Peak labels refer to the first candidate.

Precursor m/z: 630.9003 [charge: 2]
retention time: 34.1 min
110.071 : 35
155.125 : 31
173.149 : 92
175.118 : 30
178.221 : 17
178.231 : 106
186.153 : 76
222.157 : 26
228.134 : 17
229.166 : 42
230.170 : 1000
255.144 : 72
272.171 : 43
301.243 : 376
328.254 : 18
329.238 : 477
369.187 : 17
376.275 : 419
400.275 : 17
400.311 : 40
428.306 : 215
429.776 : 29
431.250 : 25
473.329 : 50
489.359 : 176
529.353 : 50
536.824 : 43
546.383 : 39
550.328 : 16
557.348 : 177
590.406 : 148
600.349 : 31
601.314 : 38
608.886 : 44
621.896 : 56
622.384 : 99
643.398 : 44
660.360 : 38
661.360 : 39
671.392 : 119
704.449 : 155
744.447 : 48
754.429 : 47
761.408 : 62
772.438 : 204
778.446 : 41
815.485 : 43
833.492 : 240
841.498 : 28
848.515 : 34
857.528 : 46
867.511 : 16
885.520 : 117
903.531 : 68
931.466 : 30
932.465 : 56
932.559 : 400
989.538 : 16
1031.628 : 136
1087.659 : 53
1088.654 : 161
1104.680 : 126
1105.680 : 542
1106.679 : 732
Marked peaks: cleaved tag at 230.170, a1 at 301.243, b1 at 329.238, y1 at 376.275, a2 at 400.311, b2 at 428.306, y2 at 489.359, a3 at 529.353, b3 at 557.348, y3 at 590.406, prec-18^2 at 621.896, prec-17^2 at 622.384, a4 at 643.398, b4 at 671.392, y4 at 704.449, a5 at 744.447, b5-18 at 754.429, b5 at 772.438, y5-18 at 815.485, y5 at 833.492, a6 at 857.528, b6-18 at 867.511, b6 at 885.520, y6 at 932.559
Peptide: (+229.16)-VVENTLK(+229.16) - very high
Modified residues: a TMT 6/10/11-plex tag on the N-terminus and a TMT 6/10/11-plex tag on K7; Molecular formula: C51[13C]8H103N11[15N]2O16; Calculated mass: 1259.7855 Da; Explained intensity: 60%; Backbone bonds with an ion: 6 of 6; Precursor neutral mass: 1259.786 Da

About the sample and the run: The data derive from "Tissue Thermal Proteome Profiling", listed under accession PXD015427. Organism: Rattus norvegicus. Heated tissue or blood lysates processed with modified SP3, trypsin digestion, TMT10 labelling; shotgun LC-MS/MS on Q Exactive and Orbitrap Fusion Lumos. Protease: trypsin. Precursor fragmentation: HCD.